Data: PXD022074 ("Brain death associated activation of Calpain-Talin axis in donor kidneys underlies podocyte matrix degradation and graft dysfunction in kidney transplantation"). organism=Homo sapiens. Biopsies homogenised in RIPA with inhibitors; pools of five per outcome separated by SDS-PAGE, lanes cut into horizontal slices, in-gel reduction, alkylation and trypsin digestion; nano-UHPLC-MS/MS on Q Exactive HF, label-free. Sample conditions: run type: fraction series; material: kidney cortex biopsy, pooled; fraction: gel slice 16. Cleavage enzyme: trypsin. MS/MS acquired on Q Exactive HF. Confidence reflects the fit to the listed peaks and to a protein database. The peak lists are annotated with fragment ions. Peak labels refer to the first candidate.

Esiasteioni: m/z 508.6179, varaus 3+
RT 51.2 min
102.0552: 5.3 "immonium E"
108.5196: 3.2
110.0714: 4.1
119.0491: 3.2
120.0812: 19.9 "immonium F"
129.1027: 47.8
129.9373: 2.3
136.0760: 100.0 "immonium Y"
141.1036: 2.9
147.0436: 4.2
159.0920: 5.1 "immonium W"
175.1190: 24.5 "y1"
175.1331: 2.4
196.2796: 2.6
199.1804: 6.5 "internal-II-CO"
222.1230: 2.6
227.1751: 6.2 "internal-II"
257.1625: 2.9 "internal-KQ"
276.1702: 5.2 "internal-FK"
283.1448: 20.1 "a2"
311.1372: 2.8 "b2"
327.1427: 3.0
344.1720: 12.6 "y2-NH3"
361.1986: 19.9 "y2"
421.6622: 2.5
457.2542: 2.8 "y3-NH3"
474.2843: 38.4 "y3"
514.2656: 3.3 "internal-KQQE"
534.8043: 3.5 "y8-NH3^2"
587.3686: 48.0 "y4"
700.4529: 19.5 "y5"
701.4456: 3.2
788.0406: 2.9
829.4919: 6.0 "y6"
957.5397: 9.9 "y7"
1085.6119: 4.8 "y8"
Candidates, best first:
1) YFKQQEIILWR (0.99)
Mods: none
Chemical formula: C74H110N18O17
Explained intensity: 81%
Source protein: Vacuolar protein sorting-associated protein 26A (VPS26A, O75436)
Residues: 286-296
Neutral mass: 1522.832 Da